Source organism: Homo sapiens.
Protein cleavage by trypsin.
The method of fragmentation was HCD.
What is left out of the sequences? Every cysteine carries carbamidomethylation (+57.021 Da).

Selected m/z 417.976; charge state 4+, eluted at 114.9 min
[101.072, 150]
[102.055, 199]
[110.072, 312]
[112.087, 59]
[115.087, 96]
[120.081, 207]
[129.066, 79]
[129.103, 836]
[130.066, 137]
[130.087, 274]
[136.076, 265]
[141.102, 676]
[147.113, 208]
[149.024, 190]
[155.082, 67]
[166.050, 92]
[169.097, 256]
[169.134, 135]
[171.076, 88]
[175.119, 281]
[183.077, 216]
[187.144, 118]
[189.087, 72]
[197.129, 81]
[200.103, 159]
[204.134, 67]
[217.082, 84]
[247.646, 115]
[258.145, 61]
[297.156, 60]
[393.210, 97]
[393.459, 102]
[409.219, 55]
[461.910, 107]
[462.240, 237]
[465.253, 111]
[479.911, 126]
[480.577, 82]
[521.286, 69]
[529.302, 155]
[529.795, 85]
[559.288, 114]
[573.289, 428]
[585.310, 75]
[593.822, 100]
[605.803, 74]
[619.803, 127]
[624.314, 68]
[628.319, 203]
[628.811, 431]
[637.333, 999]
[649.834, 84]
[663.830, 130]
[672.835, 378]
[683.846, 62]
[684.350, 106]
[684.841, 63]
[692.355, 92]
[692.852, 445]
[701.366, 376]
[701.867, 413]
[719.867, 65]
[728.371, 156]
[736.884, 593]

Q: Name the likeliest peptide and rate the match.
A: VPAQSESVRRPWEK (confidence 99%)

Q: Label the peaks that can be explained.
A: {"147.113": "y1 +K", "462.240": "y3 +WE", "559.288": "y4 +P", "529.302": "y8++", "593.822": "y9++ +E", "637.333": "y10++ +S", "701.366": "y11++ +Q", "736.884": "y12++ +A", "393.210": "y13++++ +P", "197.129": "b2 +VP", "465.253": "b12+++", "129.103": "y1-H2O", "130.087": "y1-NH3", "258.145": "y2-H2O", "130.066": "y2-NH3++", "585.310": "y9-NH3++", "692.355": "y11-H2O++", "692.852": "y11-NH3++", "728.371": "y12-NH3++", "169.134": "a2", "141.102": "internal PA-CO", "169.097": "internal PA", "189.087": "internal SE-CO", "200.103": "internal AQ", "217.082": "internal SE", "297.156": "internal PAQ", "101.072": "imm Q", "102.055": "imm E", "112.087": "imm R-NH3", "393.459": "y13++++ isotope", "701.867": "y11++ isotope"}